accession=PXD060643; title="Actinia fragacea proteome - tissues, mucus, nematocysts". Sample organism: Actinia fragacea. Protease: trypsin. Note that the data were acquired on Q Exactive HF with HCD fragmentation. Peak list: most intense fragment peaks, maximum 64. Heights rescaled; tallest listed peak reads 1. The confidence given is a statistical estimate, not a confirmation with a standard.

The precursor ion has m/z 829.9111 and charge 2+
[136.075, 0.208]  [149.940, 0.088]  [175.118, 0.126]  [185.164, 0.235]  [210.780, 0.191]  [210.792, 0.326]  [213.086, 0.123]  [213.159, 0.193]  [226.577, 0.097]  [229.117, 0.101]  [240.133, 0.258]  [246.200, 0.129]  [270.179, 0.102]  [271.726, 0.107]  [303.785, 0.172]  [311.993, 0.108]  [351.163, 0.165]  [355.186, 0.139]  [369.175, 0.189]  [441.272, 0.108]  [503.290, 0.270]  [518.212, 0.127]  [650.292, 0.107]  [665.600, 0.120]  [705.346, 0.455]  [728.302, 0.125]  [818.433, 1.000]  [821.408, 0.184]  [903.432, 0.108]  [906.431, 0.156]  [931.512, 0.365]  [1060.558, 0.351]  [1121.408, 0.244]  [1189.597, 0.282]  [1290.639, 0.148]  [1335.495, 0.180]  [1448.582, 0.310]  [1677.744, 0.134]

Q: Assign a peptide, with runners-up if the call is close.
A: [Gln->pyro-Glu]-QKETEEILSDSGLAR
Reliability: 0.99
Also possible: none in contention

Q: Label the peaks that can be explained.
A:
  175.118 y1
  240.133 b2
  351.163 b3-H2O
  369.175 b3
  503.290 y5
  705.346 y7
  728.302 b6
  818.433 y8
  821.408 p-NH3^2
  931.512 y9
  1060.558 y10
  1189.597 y11
  1290.639 y12

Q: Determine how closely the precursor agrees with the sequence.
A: Taking 829.9152 as the calculated m/z, the error equals -5.0 ppm.

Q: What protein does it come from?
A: Uncharacterized protein LOC116287130 isoform X1 (LOC116287130, A0A6P8HAV6, Actinia tenebrosa), residues 334 to 348.